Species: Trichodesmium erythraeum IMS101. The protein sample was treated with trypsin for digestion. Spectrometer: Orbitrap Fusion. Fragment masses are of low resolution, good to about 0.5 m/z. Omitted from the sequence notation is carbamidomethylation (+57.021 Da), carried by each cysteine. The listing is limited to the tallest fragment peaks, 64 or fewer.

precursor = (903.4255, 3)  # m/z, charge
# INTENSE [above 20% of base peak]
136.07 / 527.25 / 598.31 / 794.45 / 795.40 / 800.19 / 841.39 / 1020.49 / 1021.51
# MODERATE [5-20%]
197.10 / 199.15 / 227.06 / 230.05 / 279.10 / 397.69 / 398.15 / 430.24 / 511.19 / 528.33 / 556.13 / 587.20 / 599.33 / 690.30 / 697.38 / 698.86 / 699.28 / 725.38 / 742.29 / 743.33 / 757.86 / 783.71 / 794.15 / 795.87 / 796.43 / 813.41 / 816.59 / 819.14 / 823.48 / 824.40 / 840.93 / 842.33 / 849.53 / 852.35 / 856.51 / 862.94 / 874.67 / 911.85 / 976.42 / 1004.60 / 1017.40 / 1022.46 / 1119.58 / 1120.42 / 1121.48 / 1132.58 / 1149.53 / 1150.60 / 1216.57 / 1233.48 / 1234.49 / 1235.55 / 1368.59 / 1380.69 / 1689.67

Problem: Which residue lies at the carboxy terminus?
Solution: R = arginine.

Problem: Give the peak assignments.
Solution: 430.24 (y4) | 527.25 (y5 +P) | 598.31 (y6 +A) | 697.38 (y7 +V) | 794.45 (y8 +P) | 398.15 (y8++) | 1020.49 (y10 +PE) | 511.19 (y10++) | 1149.53 (y11 +E) | 795.87 (y14++ +NYY) | 742.29 (b6) | 841.39 (b7 +V) | 1119.58 (b9 +YD) | 1233.48 (b10 +N) | 699.28 (b11++ +Y) | 1132.58 (y11-NH3) | 725.38 (b6-NH3) | 823.48 (b7-H2O) | 824.40 (b7-NH3) | 1216.57 (b10-NH3) | 813.41 (a7) | 976.42 (a8) | 136.07 (imm. Y) | 528.33 (y5 iso1) | 599.33 (y6 iso1) | 743.33 (b6 iso1) | 842.33 (b7 iso1) | 1021.51 (y10 iso1) | 1120.42 (b9 iso1) | 1150.60 (y11 iso1) | 1234.49 (b10 iso1)

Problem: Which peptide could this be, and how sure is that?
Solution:
- QREQEAVYDNYYEPEPVAPPSAR (confidence 0.99)

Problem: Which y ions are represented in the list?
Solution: y4, y5, y6, y7, y8, y10, y11 and y14.